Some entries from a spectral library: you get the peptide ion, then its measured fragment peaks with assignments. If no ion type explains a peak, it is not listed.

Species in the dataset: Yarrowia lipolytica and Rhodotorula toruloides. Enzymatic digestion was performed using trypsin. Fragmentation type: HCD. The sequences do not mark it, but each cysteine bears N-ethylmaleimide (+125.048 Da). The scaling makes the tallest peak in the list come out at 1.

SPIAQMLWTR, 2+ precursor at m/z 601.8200
157.096  0.21 a2
175.118  0.10 y1
185.091  0.24 b2
298.175  0.21 b3
341.217  0.14 a4
369.211  0.14 b4
462.246  0.15 y3
558.303  0.28 y9 2+
575.329  0.15 y4
706.369  0.34 y5
834.426  0.50 y6
905.464  1.00 y7
1018.547  0.36 y8
P(correct): 0.99

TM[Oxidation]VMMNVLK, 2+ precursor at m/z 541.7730
129.101  0.14 y1-H2O
130.085  0.09 y1-NH3
147.112  0.21 y1
185.091  0.10 b2-CH4SO
249.089  0.52 b2
348.157  0.14 b3
491.247  0.09 y8 2+
509.773  0.28 p-CH4SO 2+
604.347  0.22 y5
735.389  0.47 y6
834.456  1.00 y7
P(correct): 0.99

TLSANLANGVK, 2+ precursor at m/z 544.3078
129.102  0.04 y1-H2O
147.112  0.04 y1
187.144  0.66 a2
215.139  0.23 b2
302.173  0.05 b3
355.199  0.03 b4-H2O
417.245  0.04 y4
488.282  0.09 y5
535.298  0.06 p-H2O 2+
715.409  0.12 y7
786.446  0.11 y8
873.477  1.00 y9
P(correct): 0.99